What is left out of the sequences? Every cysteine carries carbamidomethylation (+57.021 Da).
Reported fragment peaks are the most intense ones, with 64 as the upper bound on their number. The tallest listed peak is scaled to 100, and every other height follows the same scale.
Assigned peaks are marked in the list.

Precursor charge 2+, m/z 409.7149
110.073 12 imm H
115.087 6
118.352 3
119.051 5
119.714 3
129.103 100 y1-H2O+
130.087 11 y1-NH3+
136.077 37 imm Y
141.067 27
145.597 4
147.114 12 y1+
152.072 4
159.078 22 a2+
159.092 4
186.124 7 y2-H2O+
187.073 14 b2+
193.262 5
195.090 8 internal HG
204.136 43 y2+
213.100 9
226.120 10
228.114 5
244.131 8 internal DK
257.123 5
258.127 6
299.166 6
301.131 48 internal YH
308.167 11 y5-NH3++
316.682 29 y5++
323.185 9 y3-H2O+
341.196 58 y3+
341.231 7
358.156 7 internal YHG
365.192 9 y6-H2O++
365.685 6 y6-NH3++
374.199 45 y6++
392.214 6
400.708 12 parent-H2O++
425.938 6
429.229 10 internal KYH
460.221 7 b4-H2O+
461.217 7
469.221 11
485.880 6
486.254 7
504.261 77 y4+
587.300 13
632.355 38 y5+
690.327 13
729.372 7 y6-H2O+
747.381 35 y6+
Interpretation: ADKYHGK
Probability correct: 0.99
Also possible: n/a
PTMs: none | Theoretical neutral mass: 817.4083 Da | Matched intensity: 79% | Backbone bonds with an ion: 6 of 6 | Source protein: Aldehyde dehydrogenase, mitochondrial (ALDH2, P05091) | Protein positions: 153-159 | Organism: Homo sapiens | Neutral mass: 817.415 Da | Residues the ladder does not order: none

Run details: The origin of the sample is Homo sapiens. Note that fragmentation was by HCD.